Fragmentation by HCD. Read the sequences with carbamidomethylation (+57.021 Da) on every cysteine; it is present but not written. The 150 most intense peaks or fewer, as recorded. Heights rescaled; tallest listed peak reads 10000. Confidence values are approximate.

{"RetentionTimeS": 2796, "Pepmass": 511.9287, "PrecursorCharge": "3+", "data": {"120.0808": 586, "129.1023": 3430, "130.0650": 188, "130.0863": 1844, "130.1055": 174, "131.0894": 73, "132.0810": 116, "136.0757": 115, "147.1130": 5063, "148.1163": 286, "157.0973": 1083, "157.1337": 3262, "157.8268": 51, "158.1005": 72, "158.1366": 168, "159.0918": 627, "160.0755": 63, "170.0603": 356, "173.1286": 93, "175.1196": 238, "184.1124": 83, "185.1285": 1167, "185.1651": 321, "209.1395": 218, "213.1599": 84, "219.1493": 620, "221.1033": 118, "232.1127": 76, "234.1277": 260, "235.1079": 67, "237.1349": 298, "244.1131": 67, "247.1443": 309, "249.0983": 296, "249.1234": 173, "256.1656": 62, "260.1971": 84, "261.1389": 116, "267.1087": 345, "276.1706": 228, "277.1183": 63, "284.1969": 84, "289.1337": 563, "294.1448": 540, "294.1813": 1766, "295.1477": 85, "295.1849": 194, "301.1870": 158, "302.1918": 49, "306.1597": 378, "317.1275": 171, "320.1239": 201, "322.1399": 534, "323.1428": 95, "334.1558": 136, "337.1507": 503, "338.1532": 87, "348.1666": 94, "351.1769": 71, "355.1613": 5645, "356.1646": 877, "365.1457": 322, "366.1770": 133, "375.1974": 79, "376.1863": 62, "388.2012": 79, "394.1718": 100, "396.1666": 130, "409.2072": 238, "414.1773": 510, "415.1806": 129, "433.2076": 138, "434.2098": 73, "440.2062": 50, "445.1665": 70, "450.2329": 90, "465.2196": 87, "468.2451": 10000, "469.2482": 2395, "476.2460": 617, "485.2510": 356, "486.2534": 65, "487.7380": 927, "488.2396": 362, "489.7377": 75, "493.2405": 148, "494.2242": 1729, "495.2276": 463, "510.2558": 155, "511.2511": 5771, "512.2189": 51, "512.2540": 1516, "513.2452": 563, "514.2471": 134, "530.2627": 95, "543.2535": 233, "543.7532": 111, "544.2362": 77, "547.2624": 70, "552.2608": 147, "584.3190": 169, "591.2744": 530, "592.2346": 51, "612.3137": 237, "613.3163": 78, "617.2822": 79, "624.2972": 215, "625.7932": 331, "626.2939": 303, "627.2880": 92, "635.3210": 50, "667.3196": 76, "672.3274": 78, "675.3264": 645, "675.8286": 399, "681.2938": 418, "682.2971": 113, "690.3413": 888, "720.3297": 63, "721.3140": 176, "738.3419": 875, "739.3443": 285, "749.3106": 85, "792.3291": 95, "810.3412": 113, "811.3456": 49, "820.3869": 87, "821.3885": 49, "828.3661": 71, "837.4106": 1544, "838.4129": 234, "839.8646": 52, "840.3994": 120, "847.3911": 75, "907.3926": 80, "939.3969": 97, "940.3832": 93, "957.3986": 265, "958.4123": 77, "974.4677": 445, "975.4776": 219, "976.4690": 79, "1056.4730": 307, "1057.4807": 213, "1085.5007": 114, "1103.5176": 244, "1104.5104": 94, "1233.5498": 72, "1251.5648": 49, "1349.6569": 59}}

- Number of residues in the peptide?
  13 residues long.

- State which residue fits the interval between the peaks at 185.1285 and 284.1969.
  For a gap of 99.0684, the match is valine (V), with residue mass 99.0684.

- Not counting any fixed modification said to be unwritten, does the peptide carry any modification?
  No, nothing to report.

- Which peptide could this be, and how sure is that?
  ALVFEHVNNTDFK
Confidence in the match: very strong

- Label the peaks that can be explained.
  120.0808 [Imm-F] | 129.1023 [y1-H2O] | 130.0863 [y1-NH3] | 130.1055 [y1-H2O isotope] | 131.0894 [y1-NH3 isotope] | 147.1130 [y1] | 148.1163 [y1 isotope] | 157.1337 [a2] | 158.1366 [a2 isotope] | 185.1285 [b2] | 276.1706 [y2-H2O] | 284.1969 [b3] | 294.1813 [y2] | 295.1849 [y2 isotope] | 348.1666 [int EHV-H2O] | 351.1769 [int HVN] | 366.1770 [int EHV] | 376.1863 [int VFE] | 396.1666 [int FEH-H2O] | 409.2072 [y3] | 414.1773 [int FEH] | 415.1806 [int FEH isotope] | 445.1665 [int NNTD] | 465.2196 [int HVNN] | 487.7380 [y8 2+] | 488.2396 [y8 2+ isotope] | 510.2558 [y4] | 513.2452 [int VFEH] | 514.2471 [int VFEH isotope] | 543.2535 [y9-H2O 2+] | 543.7532 [y9-H2O 2+ isotope] | 552.2608 [y9 2+] | 617.2822 [y10-NH3 2+] | 624.2972 [y5] | 625.7932 [y10 2+] | 626.2939 [y10 2+ isotope] | 675.3264 [y11 2+] | 675.8286 [y11 2+ isotope] | 720.3297 [y6-H2O] | 721.3140 [y6-NH3] | 738.3419 [y6] | 739.3443 [y6 isotope] | 820.3869 [y7-NH3] | 821.3885 [y7-NH3 isotope] | 837.4106 [y7] | 838.4129 [y7 isotope] | 974.4677 [y8] | 975.4776 [y8 isotope] | 1085.5007 [y9-H2O] | 1103.5176 [y9] | 1233.5498 [y10-NH3] | 1349.6569 [y11]